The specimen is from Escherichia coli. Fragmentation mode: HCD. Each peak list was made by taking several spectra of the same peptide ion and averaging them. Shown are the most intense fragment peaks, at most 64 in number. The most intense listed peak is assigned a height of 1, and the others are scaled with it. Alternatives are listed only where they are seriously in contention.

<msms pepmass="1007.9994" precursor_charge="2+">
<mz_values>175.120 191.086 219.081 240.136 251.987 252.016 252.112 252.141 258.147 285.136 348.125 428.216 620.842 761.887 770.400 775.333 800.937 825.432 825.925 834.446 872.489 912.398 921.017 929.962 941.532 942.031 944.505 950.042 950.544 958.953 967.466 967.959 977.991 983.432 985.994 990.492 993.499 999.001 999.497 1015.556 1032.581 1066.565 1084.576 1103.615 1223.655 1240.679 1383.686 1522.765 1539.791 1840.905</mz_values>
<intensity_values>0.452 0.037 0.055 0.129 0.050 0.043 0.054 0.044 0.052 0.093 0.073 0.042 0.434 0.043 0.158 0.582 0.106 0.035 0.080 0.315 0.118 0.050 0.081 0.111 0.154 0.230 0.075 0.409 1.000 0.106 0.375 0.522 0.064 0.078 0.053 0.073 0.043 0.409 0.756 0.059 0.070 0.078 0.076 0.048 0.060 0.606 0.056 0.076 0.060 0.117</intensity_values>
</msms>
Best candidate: SMEKPSDHAPVWATFRR (0.90)
Mods: none | Molecular formula: C89H135N27O25S | Matched intensity: 54% | Backbone bonds with an ion: 7 of 16 | Protein: Exodeoxyribonuclease III (xthA, P09030) | Location: 252-268 | Organism: Escherichia coli | Order not fixed by the main ion series: S1-M2, P5-D7, P10-R16
Ion assignments: 175.120 y1, 1032.581 y8, 1103.615 y9, 1240.679 y10, 620.842 y10^2, 1539.791 y13, 770.400 y13^2, 834.446 y14^2, 219.081 b2, 348.125 b3, 775.333 b7, 912.398 b8, 983.432 b9, 1840.905 b16, 1015.556 y8-NH3, 1223.655 y10-NH3, 1522.765 y13-NH3, 761.887 y13-NH3^2, 191.086 a2, 999.001 parent-H2O^2, 999.497 parent-NH3^2, 240.136 internal EK-H2O, 258.147 internal EK, 428.216 internal KPSD